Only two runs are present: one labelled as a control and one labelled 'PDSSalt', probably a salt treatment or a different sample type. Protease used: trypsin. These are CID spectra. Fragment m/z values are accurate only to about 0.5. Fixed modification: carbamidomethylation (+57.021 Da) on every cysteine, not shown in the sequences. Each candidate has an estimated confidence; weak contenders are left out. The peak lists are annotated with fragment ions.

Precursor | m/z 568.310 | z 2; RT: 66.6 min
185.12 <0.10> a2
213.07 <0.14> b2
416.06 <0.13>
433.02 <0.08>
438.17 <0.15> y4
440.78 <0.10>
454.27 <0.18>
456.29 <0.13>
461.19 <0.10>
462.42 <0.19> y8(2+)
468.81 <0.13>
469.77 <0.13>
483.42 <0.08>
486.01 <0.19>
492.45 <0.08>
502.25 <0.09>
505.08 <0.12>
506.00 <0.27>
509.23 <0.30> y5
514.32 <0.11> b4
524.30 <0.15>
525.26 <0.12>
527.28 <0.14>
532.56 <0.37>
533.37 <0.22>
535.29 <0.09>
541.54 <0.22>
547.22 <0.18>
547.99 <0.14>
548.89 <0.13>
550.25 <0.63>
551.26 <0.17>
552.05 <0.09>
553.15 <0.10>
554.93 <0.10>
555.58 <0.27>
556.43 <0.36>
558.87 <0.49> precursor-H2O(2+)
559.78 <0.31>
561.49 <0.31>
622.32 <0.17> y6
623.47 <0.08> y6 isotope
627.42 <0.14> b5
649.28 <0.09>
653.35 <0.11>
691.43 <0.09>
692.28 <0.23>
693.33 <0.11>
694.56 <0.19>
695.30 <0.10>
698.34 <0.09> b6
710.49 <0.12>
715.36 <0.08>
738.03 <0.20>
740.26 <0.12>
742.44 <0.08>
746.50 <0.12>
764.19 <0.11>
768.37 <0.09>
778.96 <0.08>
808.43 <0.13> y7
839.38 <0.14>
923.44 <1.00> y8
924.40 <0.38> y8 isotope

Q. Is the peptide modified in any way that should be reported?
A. Nope.

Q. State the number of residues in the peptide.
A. A total of 10 residues.

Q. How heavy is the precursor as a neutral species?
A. Neutral mass = 2 × (m/z − 1.00728) = 1134.605 Da.

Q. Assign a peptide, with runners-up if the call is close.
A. IVDWLAGSFK, 99%

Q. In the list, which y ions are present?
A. y4, y5, y6, y7 and y8.

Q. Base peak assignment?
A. The peak at m/z 923.44 is the ion y8, which here means the last 8 residues (DWLAGSFK), charge 1+.

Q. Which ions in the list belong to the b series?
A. b2, b4, b5 and b6.